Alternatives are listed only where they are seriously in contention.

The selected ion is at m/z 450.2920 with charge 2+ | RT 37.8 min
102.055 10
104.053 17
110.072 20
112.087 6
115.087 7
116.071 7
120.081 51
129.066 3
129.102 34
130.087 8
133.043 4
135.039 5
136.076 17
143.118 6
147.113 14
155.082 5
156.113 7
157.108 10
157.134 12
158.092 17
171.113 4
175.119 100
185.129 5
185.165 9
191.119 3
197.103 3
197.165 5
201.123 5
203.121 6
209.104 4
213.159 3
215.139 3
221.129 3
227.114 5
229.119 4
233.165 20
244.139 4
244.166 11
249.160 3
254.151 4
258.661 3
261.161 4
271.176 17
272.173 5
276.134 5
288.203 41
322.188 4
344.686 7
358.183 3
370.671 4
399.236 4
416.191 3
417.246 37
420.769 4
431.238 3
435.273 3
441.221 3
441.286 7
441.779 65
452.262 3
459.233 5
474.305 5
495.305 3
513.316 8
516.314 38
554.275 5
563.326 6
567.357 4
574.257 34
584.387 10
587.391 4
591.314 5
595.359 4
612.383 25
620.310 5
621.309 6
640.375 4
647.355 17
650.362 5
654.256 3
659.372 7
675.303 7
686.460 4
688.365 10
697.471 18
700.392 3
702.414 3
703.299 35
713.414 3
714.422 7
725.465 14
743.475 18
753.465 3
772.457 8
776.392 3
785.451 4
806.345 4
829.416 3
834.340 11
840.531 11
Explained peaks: R-NH3 immonium = 112.087, y1-H2O = 157.108, y1-NH3 = 158.092, y1 = 175.119, b2-NH3 = 197.103, y2-NH3 = 271.176, y2 = 288.203, parent-H2O²⁺ = 441.286, parent-NH3²⁺ = 441.779, y4 = 474.305, b5-H2O = 495.305, b5 = 513.316, a6 = 584.387, y5 = 587.391, b6-NH3 = 595.359, b6 = 612.383, y6 = 686.460, a7 = 697.471, b7 = 725.465, y7 = 743.475
Call: RGVISVIR (0.99)
Mods: none
Elemental formula: C39H74N14O10
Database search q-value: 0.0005
Protein: LINE-1 type transposase domain-containing protein 1 (L1td1, Q587J6)
Taxon: Mus musculus
Measured neutral mass: 898.569 Da

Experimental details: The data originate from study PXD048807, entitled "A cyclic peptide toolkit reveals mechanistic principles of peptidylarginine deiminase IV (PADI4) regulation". The sample comes from Mus musculus. Experimental condition: strain: E14 mouse embryonic stem cells; material: cell lysate; genotype: stable expression of human PADI4; extract: cyclic peptide pull-down. Protein cleavage by trypsin. Instrument: Q Exactive (fragmentation by HCD).